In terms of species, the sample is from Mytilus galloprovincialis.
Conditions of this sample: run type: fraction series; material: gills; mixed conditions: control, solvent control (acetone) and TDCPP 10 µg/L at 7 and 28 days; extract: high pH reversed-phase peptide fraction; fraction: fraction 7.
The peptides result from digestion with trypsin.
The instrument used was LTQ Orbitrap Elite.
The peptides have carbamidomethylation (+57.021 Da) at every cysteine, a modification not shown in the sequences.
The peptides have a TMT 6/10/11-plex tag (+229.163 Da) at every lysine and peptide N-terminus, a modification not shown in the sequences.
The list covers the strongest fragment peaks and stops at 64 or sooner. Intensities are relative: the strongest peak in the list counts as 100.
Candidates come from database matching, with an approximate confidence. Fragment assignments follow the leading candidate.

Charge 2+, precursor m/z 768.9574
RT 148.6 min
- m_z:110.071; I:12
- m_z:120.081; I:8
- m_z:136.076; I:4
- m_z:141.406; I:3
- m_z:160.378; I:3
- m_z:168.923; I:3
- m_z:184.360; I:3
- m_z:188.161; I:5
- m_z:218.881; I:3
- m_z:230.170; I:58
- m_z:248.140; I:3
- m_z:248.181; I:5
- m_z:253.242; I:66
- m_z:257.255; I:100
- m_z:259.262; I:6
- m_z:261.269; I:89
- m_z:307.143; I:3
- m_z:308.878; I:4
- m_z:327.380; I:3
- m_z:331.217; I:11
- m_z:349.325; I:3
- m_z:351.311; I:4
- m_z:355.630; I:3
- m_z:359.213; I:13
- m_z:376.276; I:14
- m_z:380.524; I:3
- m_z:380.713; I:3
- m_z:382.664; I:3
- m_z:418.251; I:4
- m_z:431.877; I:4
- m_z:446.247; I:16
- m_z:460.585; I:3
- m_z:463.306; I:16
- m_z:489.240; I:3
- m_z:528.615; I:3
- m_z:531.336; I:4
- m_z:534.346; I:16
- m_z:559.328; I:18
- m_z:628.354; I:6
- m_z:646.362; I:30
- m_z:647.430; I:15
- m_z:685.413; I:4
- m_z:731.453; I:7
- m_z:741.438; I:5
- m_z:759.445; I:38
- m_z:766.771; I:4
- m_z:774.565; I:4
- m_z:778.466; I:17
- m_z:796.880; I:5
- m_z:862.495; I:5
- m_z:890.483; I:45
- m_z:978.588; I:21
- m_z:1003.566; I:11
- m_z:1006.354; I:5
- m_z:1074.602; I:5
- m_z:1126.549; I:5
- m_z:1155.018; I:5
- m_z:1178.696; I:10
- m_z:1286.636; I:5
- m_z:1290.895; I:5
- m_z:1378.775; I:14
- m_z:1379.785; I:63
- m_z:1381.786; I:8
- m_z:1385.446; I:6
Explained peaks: tag ion = 230.170, a1 = 331.217, b1 = 359.213, y1 = 376.276, a2 = 418.251, b2 = 446.247, y2 = 463.306, a3 = 531.336, y3 = 534.346, b3 = 559.328, b4-H2O = 628.354, b4 = 646.362, y4 = 647.430, a5 = 731.453, b5-H2O = 741.438, b5 = 759.445, y5 = 778.466, a6 = 862.495, b6 = 890.483, y7 = 978.588, b7 = 1003.566, b8 = 1074.602, y9 = 1178.696
Top candidate: ESLSLMLASK
Estimated confidence: 0.99
Modifications: only the fixed ones
Elemental formula: C62[13C]8H123N13[15N]2O20S
Share of listed intensity explained: 44%
Cleavages seen: 9 of 9
Source protein: Coatomer subunit beta (MGAL_10B014351, A0A8B6F1F4)
Position in protein: 656-665
Observed mass: 1535.900 Da
Order not shown by the fragments: none